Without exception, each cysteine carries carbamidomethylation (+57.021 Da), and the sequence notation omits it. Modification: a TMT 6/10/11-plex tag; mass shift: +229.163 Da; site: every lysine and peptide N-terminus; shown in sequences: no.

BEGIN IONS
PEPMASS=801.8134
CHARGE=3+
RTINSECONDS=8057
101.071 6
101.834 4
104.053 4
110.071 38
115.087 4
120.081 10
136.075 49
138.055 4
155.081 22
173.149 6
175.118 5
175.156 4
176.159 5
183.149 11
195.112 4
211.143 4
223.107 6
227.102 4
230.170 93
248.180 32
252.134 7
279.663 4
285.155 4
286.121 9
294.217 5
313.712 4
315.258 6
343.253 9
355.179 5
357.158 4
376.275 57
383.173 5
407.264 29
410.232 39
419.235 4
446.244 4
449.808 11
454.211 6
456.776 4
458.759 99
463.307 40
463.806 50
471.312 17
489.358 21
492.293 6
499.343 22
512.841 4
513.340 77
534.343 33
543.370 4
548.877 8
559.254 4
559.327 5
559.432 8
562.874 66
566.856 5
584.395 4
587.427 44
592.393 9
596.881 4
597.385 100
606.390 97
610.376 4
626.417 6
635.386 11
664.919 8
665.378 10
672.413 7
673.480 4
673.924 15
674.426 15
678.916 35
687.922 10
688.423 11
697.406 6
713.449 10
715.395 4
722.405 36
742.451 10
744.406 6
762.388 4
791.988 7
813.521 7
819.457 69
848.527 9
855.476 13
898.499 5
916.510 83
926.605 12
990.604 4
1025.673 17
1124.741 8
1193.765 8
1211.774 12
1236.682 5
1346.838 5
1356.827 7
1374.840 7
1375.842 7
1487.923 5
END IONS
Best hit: KPELVVSYLPPGMASK
Estimated confidence: 0.99
Calculated monoisotopic mass: 2402.4216 Da
Bonds covered: 14 of 15
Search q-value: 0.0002
Protein match: General transcription factor II-I (Gtf2i, Q9ESZ8)
Residues: 645-660
Organism: Mus musculus
Interpreted peaks: 104.05 imm. M; 136.08 imm. Y; 155.08 internal PG; 183.15 internal LP-CO; 195.11 internal PP; 211.14 internal LP; 227.10 internal PE; 230.17 cleaved tag; 252.13 internal PPG; 286.12 internal PGM; 294.22 b1²⁺; 357.16 internal PGMA; 376.28 y1; 383.17 internal PPGM; 407.26 b3²⁺; 410.23 y6²⁺; 454.21 internal PPGMA; 458.76 y7²⁺; 463.31 y2; 463.81 b4²⁺; 513.34 b5²⁺; 534.34 y3; 559.43 a1; 562.87 b6²⁺; 587.43 b1; 597.39 b7-H2O²⁺; 606.39 b7²⁺; 665.38 y4; 678.92 b8-H2O²⁺; 687.92 b8²⁺; 688.42 b8²⁺ M+1; 722.41 y5; 813.52 b3; 819.46 y6; 898.50 y7-H2O; 916.51 y7; 926.61 b4; 1025.67 b5; 1124.74 b6; 1193.77 b7-H2O; 1211.77 b7; 1346.84 a8; 1356.83 b8-H2O; 1374.84 b8; 1375.84 b8 M+1; 1487.92 b9

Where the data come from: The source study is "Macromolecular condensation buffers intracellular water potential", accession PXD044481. The origin of the sample is Mus musculus. Sample conditions: material: primary lung fibroblasts; tmt channels: control, hypoosmotic, hyperosmotic, low temperature, high temperature (duplicates) mixed in one run. Enzyme used for proteolysis: trypsin. The peptide ions were fragmented by HCD; the mass spectrometer was Q Exactive.